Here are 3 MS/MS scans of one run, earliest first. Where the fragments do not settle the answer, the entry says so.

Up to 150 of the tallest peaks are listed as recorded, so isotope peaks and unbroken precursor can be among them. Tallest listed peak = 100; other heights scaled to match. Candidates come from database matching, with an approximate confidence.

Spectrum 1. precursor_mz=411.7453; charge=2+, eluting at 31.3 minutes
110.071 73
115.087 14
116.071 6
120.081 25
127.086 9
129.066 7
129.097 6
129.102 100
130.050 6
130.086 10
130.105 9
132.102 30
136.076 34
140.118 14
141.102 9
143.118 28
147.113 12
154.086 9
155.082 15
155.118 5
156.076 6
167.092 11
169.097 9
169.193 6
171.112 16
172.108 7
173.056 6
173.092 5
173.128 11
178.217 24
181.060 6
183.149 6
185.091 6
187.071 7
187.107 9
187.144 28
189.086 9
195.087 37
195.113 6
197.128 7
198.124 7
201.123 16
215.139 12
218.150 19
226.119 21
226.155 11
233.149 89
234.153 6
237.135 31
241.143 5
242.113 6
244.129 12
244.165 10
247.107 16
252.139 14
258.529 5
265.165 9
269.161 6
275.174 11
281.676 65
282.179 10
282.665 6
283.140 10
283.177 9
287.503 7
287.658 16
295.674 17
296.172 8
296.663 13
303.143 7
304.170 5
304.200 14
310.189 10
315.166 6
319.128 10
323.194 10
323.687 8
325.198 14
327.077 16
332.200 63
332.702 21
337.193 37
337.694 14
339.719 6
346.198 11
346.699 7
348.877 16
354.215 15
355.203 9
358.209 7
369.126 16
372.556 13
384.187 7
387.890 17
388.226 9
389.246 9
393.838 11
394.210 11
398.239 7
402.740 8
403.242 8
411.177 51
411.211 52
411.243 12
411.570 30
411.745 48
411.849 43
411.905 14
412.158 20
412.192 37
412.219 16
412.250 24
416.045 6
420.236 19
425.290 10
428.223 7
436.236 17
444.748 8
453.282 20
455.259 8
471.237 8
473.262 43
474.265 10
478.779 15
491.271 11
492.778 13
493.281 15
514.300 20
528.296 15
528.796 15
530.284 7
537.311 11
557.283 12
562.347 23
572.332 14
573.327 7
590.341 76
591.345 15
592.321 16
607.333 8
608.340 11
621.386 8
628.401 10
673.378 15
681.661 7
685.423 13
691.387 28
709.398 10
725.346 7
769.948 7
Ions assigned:
132.102	y1 +I
233.149	y2 +T
628.401	y6
685.423	y7 +G
195.087	b2 +HG
420.236	b4 +PK
491.271	b5 +A
590.341	b6 +V
295.674	b6 2+
691.387	b7 +T
346.198	b7 2+
215.139	y2-H2O
473.262	b5-H2O
237.135	b5-H2O 2+
572.332	b6-H2O
673.378	b7-H2O
337.193	b7-H2O 2+
167.092	a2
562.347	a6
402.740	parent-H2O 2+
411.745	parent 2+
283.177	int. GPK
354.215	int. GPKA
110.071	immonium H
234.153	y2 isotope
337.694	b7-H2O 2+ isotope
346.699	b7 2+ isotope
403.242	parent-H2O 2+ isotope
474.265	b5-H2O isotope
591.345	b6 isotope
Interpretation: HGPKAVTI, probability 90%
Molecular formula: C37H63N11O10
Monoisotopic mass: 821.4759 Da
Bonds covered: 6 of 7
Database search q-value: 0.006
Protein match: Serum response factor-binding protein 1 (SRFBP1, Q8NEF9)
Species: Homo sapiens

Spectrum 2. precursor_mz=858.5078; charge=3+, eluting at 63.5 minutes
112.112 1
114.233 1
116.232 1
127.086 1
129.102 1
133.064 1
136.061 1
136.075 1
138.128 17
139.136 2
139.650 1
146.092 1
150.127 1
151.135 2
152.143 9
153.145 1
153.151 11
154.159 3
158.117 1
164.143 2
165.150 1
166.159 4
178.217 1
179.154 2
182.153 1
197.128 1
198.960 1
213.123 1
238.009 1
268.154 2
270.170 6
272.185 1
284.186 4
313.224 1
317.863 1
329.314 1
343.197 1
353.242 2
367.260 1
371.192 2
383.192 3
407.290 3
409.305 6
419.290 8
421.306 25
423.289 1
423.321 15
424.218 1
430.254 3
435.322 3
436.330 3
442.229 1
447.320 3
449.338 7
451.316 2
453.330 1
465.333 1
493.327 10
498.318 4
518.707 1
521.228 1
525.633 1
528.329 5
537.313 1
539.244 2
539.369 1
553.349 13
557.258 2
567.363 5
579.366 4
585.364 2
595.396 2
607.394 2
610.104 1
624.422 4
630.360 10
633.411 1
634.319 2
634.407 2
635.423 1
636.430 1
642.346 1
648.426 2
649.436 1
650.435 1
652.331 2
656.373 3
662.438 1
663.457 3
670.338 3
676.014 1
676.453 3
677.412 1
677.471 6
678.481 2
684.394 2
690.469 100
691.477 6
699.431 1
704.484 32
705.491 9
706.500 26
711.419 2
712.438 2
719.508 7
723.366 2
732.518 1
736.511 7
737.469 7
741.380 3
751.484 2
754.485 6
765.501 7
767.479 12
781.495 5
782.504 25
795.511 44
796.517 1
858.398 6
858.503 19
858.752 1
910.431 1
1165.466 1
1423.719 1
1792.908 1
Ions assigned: no ion series assigned
Interpretation: no peptide assigned

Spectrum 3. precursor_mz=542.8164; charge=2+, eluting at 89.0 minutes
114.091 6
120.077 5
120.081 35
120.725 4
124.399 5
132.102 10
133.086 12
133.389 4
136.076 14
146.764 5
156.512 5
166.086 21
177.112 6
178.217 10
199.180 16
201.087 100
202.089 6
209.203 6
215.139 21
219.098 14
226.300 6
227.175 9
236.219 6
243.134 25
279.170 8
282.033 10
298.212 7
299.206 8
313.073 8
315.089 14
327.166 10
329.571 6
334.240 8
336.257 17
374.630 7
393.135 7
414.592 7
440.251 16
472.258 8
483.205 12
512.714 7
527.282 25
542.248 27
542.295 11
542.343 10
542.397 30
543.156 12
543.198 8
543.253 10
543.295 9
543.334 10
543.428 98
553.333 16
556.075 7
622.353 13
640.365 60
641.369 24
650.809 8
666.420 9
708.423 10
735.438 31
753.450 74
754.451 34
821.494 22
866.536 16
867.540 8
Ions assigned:
132.102	y1 +L
227.175	b2 +LL
298.212	b3 +A
553.333	b6 +TPG
640.365	b7 +S
753.450	b8 +L
114.091	y1-H2O
243.134	y2-H2O
622.353	b7-H2O
735.438	b8-H2O
199.180	a2
327.166	int. ATPG
641.369	b7 isotope
754.451	b8 isotope
Interpretation: LLATPGSLAEL, probability 95%
Molecular formula: C49H85N11O16
Monoisotopic mass: 1083.6176 Da
Bonds covered: 6 of 10
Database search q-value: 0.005
Protein match: Rhomboid domain-containing protein 3 (RHBDD3, Q9Y3P4)
Species: Homo sapiens

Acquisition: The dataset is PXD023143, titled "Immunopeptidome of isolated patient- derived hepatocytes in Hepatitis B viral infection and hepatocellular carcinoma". organism=Homo sapiens. Recorded for this sample: extract: HLA-I bound peptides (immunoprecipitation). Enzyme field: none; sample not digested. Precursors were fragmented using HCD; instrument: Orbitrap Fusion Lumos.